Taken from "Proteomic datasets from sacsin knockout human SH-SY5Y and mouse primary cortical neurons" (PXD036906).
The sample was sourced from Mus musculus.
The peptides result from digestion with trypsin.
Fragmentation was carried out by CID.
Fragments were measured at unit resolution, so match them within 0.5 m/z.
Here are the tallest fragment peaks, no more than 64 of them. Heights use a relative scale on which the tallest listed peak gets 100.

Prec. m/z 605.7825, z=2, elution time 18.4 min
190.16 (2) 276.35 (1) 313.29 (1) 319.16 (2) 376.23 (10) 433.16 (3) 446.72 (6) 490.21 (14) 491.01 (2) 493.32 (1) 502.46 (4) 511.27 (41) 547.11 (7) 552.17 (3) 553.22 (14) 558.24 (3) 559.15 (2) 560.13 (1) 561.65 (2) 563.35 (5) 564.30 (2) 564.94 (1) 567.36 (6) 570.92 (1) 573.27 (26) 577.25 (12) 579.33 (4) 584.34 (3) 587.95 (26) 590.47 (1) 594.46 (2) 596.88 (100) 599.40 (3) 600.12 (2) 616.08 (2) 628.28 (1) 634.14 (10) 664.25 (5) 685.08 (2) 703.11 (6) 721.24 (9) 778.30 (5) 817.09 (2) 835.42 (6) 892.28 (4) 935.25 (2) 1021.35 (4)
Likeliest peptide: [Acetyl]-M[Oxidation]EGGGGSSNK[TMT6plex]
How sure: 99%
Mods: acetylation on the N-terminus, oxidation on M1 and a TMT 6/10/11-plex tag on K10; Formula: C44[13C]4H80N13[15N]O20S; Theoretical neutral mass: 1209.5499 Da; Precursor error: +0.5 ppm; Matched intensity: 65%; Protein match: Mitochondrial import inner membrane translocase subunit TIM23 (Timm23, Q9CXU4); Species: Mus musculus; Neutral mass: 1209.550 Da
Marked peaks: 596.88 parent-H2O++, 511.27 y(9)++, 490.21 y(2), 577.25 y(3), 376.23 y(1), 634.14 b(7), 721.24 y(5) or b(8), 547.11 b(6), 703.11 b(8)-H2O, 446.72 y(8)++, 664.25 y(4), 778.30 y(6), 892.28 y(8), 1021.35 y(9), 433.16 b(4), 616.08 b(7)-H2O, 190.16 b(1), 817.09 b(9)-H2O